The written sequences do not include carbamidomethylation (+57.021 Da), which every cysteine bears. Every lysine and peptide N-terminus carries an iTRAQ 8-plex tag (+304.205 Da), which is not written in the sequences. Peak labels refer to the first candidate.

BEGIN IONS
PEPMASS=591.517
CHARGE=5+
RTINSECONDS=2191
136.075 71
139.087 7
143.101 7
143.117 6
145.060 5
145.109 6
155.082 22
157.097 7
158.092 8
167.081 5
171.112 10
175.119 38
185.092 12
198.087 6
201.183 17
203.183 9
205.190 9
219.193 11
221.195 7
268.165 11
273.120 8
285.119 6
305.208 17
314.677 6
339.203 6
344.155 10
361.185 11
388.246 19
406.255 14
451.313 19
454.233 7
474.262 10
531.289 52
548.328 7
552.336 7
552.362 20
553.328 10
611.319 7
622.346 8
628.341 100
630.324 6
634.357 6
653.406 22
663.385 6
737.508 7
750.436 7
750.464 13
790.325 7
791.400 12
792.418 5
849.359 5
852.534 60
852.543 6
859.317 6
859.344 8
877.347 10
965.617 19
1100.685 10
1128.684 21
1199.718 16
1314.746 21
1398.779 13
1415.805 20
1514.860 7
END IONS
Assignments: immonium Y = 136.08, GI-CO internal = 143.12, SG internal = 145.06, PG internal = 155.08, y1-NH3 = 158.09, GI internal = 171.11, y1 = 175.12, PGI internal = 268.17, y2-NH3 = 273.12, y6^2 = 314.68, PGIA internal = 339.20, y3-NH3 = 344.16, y3 = 361.19, y4 = 474.26, y5 = 531.29, y6-NH3 = 611.32, y6 = 628.34, b1 = 737.51, y7 = 791.40, b2 = 852.54, b3 = 965.62, a4 = 1100.69, b4 = 1128.68, b5 = 1199.72
Match: KDLYANTVLSGGSTM[Oxidation]YPGIADR
Assignment confidence: 99%
Chemical formula: C115[13C]14H209N33[15N]2O41S
Calculated monoisotopic mass: 2952.5476 Da
Cleavages seen: 11 of 21
Precursor neutral mass: 2952.549 Da
Stretches of unproven order: N6-M15, A20-D21

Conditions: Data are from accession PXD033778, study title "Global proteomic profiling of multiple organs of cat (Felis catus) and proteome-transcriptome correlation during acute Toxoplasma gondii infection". The sample was sourced from Felis catus. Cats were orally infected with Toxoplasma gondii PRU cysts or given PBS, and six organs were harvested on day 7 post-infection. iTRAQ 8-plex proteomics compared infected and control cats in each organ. Conditions of this sample: time: 7 days post-infection. The proteins had been digested by trypsin. Instrument used: TripleTOF 5600.